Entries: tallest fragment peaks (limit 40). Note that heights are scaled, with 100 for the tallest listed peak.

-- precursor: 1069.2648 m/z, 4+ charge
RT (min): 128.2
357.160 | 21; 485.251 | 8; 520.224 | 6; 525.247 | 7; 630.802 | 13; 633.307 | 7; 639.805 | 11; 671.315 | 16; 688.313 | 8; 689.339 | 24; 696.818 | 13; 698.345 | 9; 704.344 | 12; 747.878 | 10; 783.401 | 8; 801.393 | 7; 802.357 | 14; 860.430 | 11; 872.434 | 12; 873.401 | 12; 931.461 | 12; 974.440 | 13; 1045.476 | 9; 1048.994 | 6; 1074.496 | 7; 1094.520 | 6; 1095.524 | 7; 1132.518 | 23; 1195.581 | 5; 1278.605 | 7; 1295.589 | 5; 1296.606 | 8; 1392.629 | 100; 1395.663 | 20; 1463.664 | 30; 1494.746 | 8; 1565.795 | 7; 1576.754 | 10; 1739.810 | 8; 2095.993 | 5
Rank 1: KLEETGAMAYTTVVAATASDPAPMQYLAPYSATAMGEYFR (0.90)
Formula: C190H289N45O61S3 | Matched intensity: 91% | Cleavages seen: 21 of 39 | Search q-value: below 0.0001 | Protein match: ATP synthase subunit alpha (atpA, A1B8N8) | Location: 220-259 | Order taken from the database: K1-M8, A16-A22, P23-Q25, G36-E37, Y38-R40
Peaks accounted for: 1392.629 [y_12], 1463.664 [y_13], 689.339 [b_13-18^2], 1132.518 [y_10], 357.160 [int PMQ], 1395.663 [b_13], 671.315 [y_5], 802.357 [y_6], 974.440 [y_8], 696.818 [y_12^2], 873.401 [y_7], 704.344 [int PMQYLA], 931.461 [b_9], 860.430 [b_8], 639.805 [b_12-18^2], 747.878 [b_14^2], 1576.754 [y_14], 698.345 [b_13^2], 1045.476 [y_9], 1494.746 [b_14], 1296.606 [b_12], 688.313 [y_12-17^2], 783.401 [b_15^2], 1739.810 [y_15], 485.251 [y_3], 1278.605 [b_12-18], 1565.795 [b_15], 1095.524 [b_10 isotope], 633.307 [int PMQYL], 525.247 [int PAPMQ], 520.224 [int PMQY], 1094.520 [b_10], 1295.589 [y_11], 2095.993 [y_18], 1195.581 [b_11]

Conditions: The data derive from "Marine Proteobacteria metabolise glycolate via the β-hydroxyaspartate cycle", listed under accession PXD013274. Origin (species): Paracoccus denitrificans PD1222. Conditions of this sample: strain: PD1222; material: cells; time: mid-exponential phase; extract: SDS lysate, tryptic peptides (SP3). Proteins were cut into peptides with trypsin. The spectra were recorded on Q Exactive.